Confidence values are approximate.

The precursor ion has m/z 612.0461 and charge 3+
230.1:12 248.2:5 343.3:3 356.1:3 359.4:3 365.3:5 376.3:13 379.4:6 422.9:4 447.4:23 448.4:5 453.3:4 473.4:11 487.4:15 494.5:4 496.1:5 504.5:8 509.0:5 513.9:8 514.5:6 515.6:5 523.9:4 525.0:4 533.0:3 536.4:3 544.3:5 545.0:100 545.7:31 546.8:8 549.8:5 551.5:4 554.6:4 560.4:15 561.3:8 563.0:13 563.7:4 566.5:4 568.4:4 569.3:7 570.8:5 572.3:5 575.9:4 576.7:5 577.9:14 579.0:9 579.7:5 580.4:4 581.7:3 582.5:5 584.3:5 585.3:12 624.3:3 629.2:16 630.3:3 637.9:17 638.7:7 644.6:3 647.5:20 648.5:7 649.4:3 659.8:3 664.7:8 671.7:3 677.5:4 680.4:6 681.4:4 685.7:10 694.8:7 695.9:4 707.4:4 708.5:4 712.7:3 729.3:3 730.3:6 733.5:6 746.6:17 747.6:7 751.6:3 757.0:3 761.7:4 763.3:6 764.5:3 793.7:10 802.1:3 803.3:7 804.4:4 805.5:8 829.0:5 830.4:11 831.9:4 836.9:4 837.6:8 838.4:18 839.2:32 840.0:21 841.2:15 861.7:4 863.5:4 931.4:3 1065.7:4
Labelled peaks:
376.3  y1
447.4  y2
560.4  y3
647.5  y4
746.6  y5
861.7  y6
644.6  b2
487.4  b5 2+
545.0  b6 2+
637.9  b8 2+
585.3  b7-H2O 2+
448.4  y2 iso1
561.3  y3 iso1
648.5  y4 iso1
747.6  y5 iso1
Best hit: (+229.16)-K(+229.16)GLSEDVSIAK(+229.16)
Estimated confidence: 0.99
Could also be: none found
Elemental formula: C73[13C]12H147N16[15N]3O24; Precursor error: -0.8 ppm; Bonds covered: 7 of 10; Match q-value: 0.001; Source protein: Tr-type G domain-containing protein (PECAL_3P12830, A0A8J2WWJ5); Organism: Pelagomonas calceolata

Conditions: Source organism: Pelagomonas calceolata. Recorded for this sample: strain: CCMP1756; material: cells; medium: Aquil synthetic seawater; mixed conditions: iron replete, deplete and resupply at high and low light, day and night, plus pooled reference; fraction: 3. The enzyme used for digestion was trypsin. Spectra were recorded on LTQ Orbitrap Velos using CID fragmentation. Fragments were measured at unit resolution, so match them within 0.5 m/z.